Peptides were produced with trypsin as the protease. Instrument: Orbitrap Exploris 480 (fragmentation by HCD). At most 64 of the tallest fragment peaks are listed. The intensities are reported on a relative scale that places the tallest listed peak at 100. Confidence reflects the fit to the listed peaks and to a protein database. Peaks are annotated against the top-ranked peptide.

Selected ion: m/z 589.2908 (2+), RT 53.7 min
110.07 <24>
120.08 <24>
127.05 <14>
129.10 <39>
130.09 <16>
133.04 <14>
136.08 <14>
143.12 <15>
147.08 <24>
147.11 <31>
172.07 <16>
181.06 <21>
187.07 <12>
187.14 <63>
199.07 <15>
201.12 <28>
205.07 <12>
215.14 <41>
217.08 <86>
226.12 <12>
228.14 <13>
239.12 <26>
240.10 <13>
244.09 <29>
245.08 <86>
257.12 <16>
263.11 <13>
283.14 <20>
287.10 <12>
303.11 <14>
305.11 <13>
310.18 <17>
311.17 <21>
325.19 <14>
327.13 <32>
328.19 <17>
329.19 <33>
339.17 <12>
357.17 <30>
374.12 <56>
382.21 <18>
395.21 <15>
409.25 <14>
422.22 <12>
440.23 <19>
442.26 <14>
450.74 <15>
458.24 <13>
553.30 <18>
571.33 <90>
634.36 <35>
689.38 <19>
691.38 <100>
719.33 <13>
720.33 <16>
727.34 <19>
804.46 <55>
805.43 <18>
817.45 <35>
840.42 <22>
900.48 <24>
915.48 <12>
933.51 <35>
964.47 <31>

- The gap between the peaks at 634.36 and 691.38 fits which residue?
  A gap of 57.02 fits glycine (G), residue mass 57.02.

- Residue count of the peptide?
  Residue count: 10.

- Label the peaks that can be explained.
  147.11,y1 +K
310.18,y2 +Y
409.25,y3 +V
634.36,y5 +PQ
691.38,y6 +G
804.46,y7 +L
933.51,y8 +E
245.08,b2 +DE
374.12,b3 +E
129.10,y1-H2O
130.09,y1-NH3
217.08,a2
283.14,internal GPQ
325.19,internal PQV
382.21,internal GPQV
136.08,imm. Y

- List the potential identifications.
  DEELGPQVYK (0.99)